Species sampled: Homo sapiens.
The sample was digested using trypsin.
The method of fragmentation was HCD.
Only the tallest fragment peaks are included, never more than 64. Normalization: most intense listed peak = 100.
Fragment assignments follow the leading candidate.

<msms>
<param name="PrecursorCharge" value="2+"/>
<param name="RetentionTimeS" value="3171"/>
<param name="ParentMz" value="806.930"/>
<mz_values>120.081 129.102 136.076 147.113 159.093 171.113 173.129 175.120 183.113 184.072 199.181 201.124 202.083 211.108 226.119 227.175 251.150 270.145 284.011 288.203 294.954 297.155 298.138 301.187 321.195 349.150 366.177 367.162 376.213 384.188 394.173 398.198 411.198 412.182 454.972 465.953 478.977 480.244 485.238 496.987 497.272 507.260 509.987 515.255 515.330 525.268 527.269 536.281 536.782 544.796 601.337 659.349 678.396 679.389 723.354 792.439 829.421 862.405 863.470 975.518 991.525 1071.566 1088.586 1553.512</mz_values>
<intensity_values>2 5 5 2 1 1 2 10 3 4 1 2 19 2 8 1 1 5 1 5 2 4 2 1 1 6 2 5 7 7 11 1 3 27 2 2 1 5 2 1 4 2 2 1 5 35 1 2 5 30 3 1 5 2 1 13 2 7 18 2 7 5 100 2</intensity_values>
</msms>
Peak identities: y1+ = 175.120, y2+ = 288.203, y4+ = 515.330, y5+ = 678.396, y6+ = 792.439, y7+ = 863.470, y8+ = 991.525, y9+ = 1088.586, y9++ = 544.796, y10++ = 601.337, b2+ = 211.108, b3+ = 298.138, b4+ = 412.182, b5+ = 525.268, y9-NH3+ = 1071.566, y9-NH3++ = 536.281, b4-H2O+ = 394.173, b5-H2O+ = 507.260, a2+ = 183.113, a3+ = 270.145, a4+ = 384.188, a5+ = 497.272, int. SN-H2O = 184.072, int. LL-CO = 199.181, int. SN = 202.083, int. PQ = 226.119, int. LL = 227.175, int. PQA = 297.155, int. ANY = 349.150, int. PQAN = 411.198, imm(Y) = 136.076
Rank 1: [Gln->pyro-Glu]-QVSNLPQANYNLLR 0.99
Chemical formula: C71H113N21O22 | Explained intensity: 82% | Taxon: Homo sapiens | Neutral mass: 1611.845 Da